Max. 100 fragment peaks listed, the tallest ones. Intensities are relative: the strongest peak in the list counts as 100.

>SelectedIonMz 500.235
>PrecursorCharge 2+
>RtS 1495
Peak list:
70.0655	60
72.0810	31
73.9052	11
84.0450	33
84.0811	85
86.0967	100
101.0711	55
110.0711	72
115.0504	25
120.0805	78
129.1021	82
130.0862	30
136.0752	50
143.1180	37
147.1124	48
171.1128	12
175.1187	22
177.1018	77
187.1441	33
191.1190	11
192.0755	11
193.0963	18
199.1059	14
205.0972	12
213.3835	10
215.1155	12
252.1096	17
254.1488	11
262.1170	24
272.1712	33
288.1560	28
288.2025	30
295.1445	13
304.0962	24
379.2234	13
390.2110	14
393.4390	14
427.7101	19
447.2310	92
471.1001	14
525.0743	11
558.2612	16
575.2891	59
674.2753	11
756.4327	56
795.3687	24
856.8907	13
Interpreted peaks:
- 175.1187: y1 +R
- 390.2110: y4 +GAS
- 447.2310: y5 +G
- 575.2891: y6 +Q
- 795.3687: y8 +GY
- 205.0972: b2 +GF
- 262.1170: b3 +G
- 215.1155: y5-H2O++
- 558.2612: y6-NH3
- 177.1018: a2
- 84.0450: immonium Q-NH3
- 101.0711: immonium Q
- 120.0805: immonium F
- 136.0752: immonium Y
Best hit: GFGYQGGASR
Conf.: 0.99
Modified residues: none
Formula: C43H62N14O14
Bond coverage: 6 of 9
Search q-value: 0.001
Order not fixed by the main ion series: G1-F2, G7-S9

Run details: The sample originates from Maribacter sp. MAR_2009_72. Protease used: trypsin. Fragmentation: HCD; instrument: Q Exactive HF.